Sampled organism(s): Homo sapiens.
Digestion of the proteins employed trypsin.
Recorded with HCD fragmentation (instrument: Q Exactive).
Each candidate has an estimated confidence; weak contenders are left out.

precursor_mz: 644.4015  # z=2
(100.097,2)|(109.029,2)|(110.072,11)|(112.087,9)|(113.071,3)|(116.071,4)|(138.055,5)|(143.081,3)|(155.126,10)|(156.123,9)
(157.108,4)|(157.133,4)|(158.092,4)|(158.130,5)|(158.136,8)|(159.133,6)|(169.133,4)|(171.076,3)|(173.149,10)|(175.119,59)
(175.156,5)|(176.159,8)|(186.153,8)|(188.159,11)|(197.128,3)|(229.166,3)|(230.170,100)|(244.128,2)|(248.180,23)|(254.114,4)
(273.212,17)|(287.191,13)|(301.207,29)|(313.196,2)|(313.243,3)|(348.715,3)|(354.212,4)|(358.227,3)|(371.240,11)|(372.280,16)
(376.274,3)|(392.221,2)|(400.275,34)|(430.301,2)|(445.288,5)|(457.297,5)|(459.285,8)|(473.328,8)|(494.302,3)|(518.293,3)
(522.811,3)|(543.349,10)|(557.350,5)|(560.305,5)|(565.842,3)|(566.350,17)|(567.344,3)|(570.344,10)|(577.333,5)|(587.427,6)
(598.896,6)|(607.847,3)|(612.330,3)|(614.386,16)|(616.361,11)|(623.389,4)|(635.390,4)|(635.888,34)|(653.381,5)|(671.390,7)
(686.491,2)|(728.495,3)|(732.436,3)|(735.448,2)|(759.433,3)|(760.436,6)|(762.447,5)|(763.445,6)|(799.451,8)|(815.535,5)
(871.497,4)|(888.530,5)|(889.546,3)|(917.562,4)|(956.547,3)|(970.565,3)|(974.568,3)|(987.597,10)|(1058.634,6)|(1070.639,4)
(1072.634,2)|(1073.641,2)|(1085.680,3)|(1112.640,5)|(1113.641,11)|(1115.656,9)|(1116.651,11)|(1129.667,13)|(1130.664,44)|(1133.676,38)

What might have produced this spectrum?
  (+229.16)-AVC(+57.02)K(+229.16)PVR (strong)

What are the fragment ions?
whole tag 230.170, y1 175.119, b2 400.275, precursor-NH3^2 635.888, b1 301.207, a1 273.212, a2 372.280, y3 371.240, y6 987.597, Imm-R-NH3 112.087, b4^2 459.285, b3 560.305, y5 888.530, b6^2 557.350, b4 917.562, y1-NH3 158.092, precursor-H2O^2 635.390, y1-H2O 157.108, y3-NH3 354.212, y5-NH3 871.497, y4 728.495, y6-NH3 970.565, y6^2 494.302

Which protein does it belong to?
Complement C2 (C2, P06681), residues 82 to 88.